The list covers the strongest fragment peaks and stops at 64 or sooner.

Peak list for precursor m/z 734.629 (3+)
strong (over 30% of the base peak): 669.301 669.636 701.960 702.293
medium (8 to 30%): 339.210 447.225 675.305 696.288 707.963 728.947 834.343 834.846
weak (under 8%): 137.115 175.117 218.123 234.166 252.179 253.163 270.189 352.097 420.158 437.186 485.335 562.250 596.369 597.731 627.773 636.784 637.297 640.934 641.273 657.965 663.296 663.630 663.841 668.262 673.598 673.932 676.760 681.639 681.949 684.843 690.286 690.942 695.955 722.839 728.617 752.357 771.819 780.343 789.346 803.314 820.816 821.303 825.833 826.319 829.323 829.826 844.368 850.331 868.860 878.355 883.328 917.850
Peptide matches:
1. LRS[+79.9663]PSNDSAHRS[+79.9663]GDDQSGR (0.70)
2. LRS[+79.9663]PSNDS[+79.9663]AHRSGDDQSGR (0.25)
These differ only in where the modification sits.
From protein: Zinc finger CCCH domain-containing protein 13 (ZC3H13, Q5T200) | Residues: 1206-1224 | Species: Homo sapiens | Precursor neutral mass: 2200.865 Da
Interpreted peaks under the best match:
175.12  y1
447.23  y4
562.25  y5
597.73  y10++
676.76  y12++
883.33  y16++
270.19  b2
437.19  b3
850.33  b7
820.82  b14++
803.31  y8-H3PO4
627.77  y12-H3PO4++
834.34  y16-H3PO4++
917.85  y17-H3PO4++
252.18  b2-H2O
253.16  b2-NH3
339.21  b3-H3PO4
420.16  b3-NH3
752.36  b7-H3PO4
771.82  b14-H3PO4++
829.32  b15-H3PO4++
701.96  p-H3PO4+++
728.62  p-H2O+++
728.95  p-NH3+++
702.29  p-H3PO4+++ iso1
829.83  b15-H3PO4++ iso1
834.85  y16-H3PO4++ iso1

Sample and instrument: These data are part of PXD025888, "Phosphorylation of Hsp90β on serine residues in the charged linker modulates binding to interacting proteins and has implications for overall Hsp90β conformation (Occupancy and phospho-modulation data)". Sample: Homo sapiens. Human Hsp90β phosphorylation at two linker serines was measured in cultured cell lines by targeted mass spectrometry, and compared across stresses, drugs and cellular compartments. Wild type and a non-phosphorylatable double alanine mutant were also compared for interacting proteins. For these measurements the instrument was Orbitrap Fusion.